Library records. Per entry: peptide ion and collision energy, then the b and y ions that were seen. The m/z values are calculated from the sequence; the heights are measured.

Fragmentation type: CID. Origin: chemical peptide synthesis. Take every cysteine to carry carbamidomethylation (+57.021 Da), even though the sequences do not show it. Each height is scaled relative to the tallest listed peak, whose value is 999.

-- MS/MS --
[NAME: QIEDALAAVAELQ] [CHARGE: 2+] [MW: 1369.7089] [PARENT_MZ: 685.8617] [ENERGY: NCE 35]
Peak m/z,norm. int.,label
242.150,10,b2
260.160,100,y2
371.193,40,b3
389.203,40,y3
460.240,669,y4
486.219,30,b4
557.257,110,b5
559.309,529,y5
630.346,250,y6
670.341,330,b6
701.383,240,y7
741.378,180,b7
812.415,549,b8
814.467,110,y8
885.504,20,y9
911.483,999,b9
982.520,90,b10
1000.531,20,y10
1111.563,130,b11
1129.573,50,y11
1224.647,220,b12
1242.658,10,y12

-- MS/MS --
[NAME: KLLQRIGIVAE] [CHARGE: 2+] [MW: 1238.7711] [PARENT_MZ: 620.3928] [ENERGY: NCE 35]
Peak m/z,norm. int.,label
219.098,60,y2
242.186,40,b2
318.166,50,y3
320.219,20,b5++
355.270,60,b3
376.761,30,b6++
405.271,40,b7++
431.250,20,y4
461.813,370,b8++
483.329,90,b4
488.271,90,y5
499.803,20,y9++
511.348,799,b9++
546.866,999,b10++
556.345,150,y10++
601.356,80,y6
639.430,160,b5
752.514,190,b6
757.457,140,y7
809.536,80,b7
885.515,210,y8
922.620,280,b8
998.599,549,y9
1021.688,120,b9
1092.725,30,b10
1111.683,370,y10

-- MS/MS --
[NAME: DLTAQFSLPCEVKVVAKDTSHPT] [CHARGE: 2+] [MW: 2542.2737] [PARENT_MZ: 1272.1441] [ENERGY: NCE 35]
Peak m/z,norm. int.,label
441.209,40,y4
529.262,20,b5
542.257,80,y5
641.362,30,y12++
657.284,70,y6
676.330,40,b6
745.371,80,b13++
763.362,40,b7
785.379,60,y7
834.425,50,y15++
856.416,130,y8
876.446,80,b8
890.967,20,y16++
934.483,50,y17++
955.484,190,y9
1001.519,360,b18++
1008.017,80,y18++
1054.553,100,y10
1072.046,20,y19++
1095.559,10,b20++
1107.565,60,y20++
1133.530,20,b10
1158.089,90,y21++
1164.089,999,b21++
1182.648,130,y11
1212.615,180,b22++
1214.631,370,y22++
1262.572,10,b11
1281.716,40,y12
1361.641,30,b12
1410.759,30,y13
1570.789,60,y14
1588.804,130,b14
1667.842,909,y15
1687.872,130,b15
1758.909,50,b16
1780.926,80,y16
1867.958,90,y17
1887.004,80,b17

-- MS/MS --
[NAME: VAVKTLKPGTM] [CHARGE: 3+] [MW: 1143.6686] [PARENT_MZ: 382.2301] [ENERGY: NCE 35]
Peak m/z,norm. int.,label
150.058,70,y1
171.113,140,b2
270.181,20,b3
306.708,10,b6++
308.127,10,y3
323.683,10,y6++
370.755,110,b7++
374.207,40,y7++
398.276,20,b4
405.180,70,y4
438.255,30,y8++
487.789,999,y9++
498.316,80,b10++
499.324,30,b5
523.307,739,y10++
533.275,70,y5
612.408,60,b6
646.359,30,y6
747.407,60,y7

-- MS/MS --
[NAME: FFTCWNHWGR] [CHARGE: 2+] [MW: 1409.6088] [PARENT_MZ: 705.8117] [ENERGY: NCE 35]
Peak m/z,norm. int.,label
232.140,87,y2
295.144,130,b2
396.192,65,b3
418.220,348,y3
428.204,22,y6++
508.219,174,y7++
555.279,304,y4
556.222,76,b4
558.743,999,y8++
590.245,33,b8++
618.756,11,b9++
632.277,304,y9++
669.322,391,y5
742.302,11,b5
855.401,369,y6
856.345,141,b6
993.404,250,b7
1015.432,271,y7
1116.479,358,y8
1179.483,206,b8
1236.504,65,b9
1263.548,22,y9

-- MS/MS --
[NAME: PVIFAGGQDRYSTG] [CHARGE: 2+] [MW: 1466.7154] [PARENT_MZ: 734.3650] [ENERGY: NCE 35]
Peak m/z,norm. int.,label
264.119,16,y3
310.213,229,b3
427.182,49,y4
442.199,16,y8++
457.281,180,b4
470.710,49,y9++
506.228,82,y10++
521.277,115,b10++
528.318,328,b5
579.762,82,y11++
583.283,262,y5
585.340,180,b6
602.809,491,b11++
636.304,246,y12++
642.361,131,b7
646.325,852,b12++
685.839,262,y13++
696.849,442,b13++
698.310,491,y6
770.420,82,b8
826.369,131,y7
883.390,279,y8
885.446,180,b9
940.412,999,y9
1011.449,540,y10
1041.548,197,b10
1158.517,557,y11
1204.611,197,b11
1271.601,262,y12
1291.643,82,b12

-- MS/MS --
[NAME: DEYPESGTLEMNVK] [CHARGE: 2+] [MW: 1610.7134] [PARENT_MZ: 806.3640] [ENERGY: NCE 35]
Peak m/z,norm. int.,label
245.077,50,b2
246.181,10,y2
360.224,30,y3
408.140,120,b3
491.265,80,y4
505.193,10,b4
602.798,999,y11++
620.307,90,y5
634.235,30,b5
684.329,699,y12++
721.268,50,b6
733.391,70,y6
748.851,110,y13++
778.289,100,b7
834.439,50,y7
879.337,40,b8
891.460,120,y8
978.492,130,y9
992.421,50,b9
1107.535,40,y10
1121.463,60,b10
1204.588,689,y11
1252.504,30,b11
1366.547,20,b12
1367.651,30,y12
1465.615,50,b13

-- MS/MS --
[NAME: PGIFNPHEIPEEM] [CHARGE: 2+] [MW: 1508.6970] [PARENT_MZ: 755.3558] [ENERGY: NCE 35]
Peak m/z,norm. int.,label
268.166,40,b3
279.101,20,y2
415.234,20,b4
446.719,20,b8++
491.221,10,y8++
503.261,30,b9++
505.196,509,y4
529.277,60,b5
551.788,30,b10++
616.309,80,b11++
618.280,579,y5
621.777,10,y10++
626.330,20,b6
678.319,30,y11++
680.830,290,b12++
706.829,20,y12++
763.389,60,b7
884.382,50,y7
892.431,180,b8
981.435,140,y8
1005.515,999,b9
1095.478,40,y9
1102.568,20,b10
1231.611,40,b11
1242.546,70,y10

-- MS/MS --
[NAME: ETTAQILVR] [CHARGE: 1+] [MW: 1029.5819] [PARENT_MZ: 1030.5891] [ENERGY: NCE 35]
Peak m/z,norm. int.,label
387.271,60,y3
500.355,90,y4
531.241,60,b5
628.414,70,y5
644.325,120,b6
699.451,120,y6
757.409,110,b7
800.499,80,y7
856.477,70,b8
901.547,999,y8

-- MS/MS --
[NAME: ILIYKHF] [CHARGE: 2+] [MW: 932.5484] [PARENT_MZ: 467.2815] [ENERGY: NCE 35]
Peak m/z,norm. int.,label
166.086,90,y1
227.175,420,b2
303.145,180,y2
340.259,50,b3
354.197,300,y5++
384.742,100,b6++
410.739,340,y6++
431.240,90,y3
503.323,20,b4
594.303,320,y4
631.418,10,b5
707.388,999,y5
768.477,50,b6
820.472,70,y6

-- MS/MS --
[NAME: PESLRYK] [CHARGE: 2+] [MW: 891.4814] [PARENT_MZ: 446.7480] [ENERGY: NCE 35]
Peak m/z,norm. int.,label
147.113,30,y1
227.103,350,b2
292.164,20,b5++
310.176,40,y2
314.135,60,b3
333.700,40,y5++
373.695,20,b6++
398.222,80,y6++
427.219,10,b4
466.277,60,y3
579.361,80,y4
583.320,80,b5
666.393,999,y5
746.383,100,b6
795.436,220,y6

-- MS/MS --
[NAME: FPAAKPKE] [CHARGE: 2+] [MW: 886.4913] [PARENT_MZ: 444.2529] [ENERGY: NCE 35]
Peak m/z,norm. int.,label
148.060,10,y1
245.128,140,b2
316.166,30,b3
322.192,70,y6++
370.719,999,y7++
373.208,50,y3
387.203,30,b4
501.303,30,y4
515.298,30,b5
572.340,70,y5
643.377,300,y6
740.445,80,b7

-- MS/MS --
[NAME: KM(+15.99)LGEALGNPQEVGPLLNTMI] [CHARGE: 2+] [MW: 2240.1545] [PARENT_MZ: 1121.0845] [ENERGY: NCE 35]
Peak m/z,norm. int.,label
389.222,20,b3
478.233,50,y4
575.286,40,b5
578.295,30,b11++
591.317,60,y5
642.816,20,b12++
646.323,50,b6
692.350,40,b13++
720.861,20,b14++
759.407,180,b7
769.388,10,b15++
801.454,200,y7
816.428,120,b8
825.930,50,b16++
858.475,769,y8
882.472,130,b17++
930.471,709,b9
939.493,240,b18++
957.544,270,y9
990.017,160,b19++
1027.524,40,b10
1055.537,450,b20++
1086.586,110,y10
1155.583,120,b11
1214.645,20,y11
1284.625,240,b12
1311.698,669,y12
1383.694,999,b13
1425.741,80,y13
1440.715,180,b14
1482.762,180,y14
1595.846,50,y15
1650.852,110,b16
1666.883,40,y16
1763.936,120,b17
1852.947,20,y18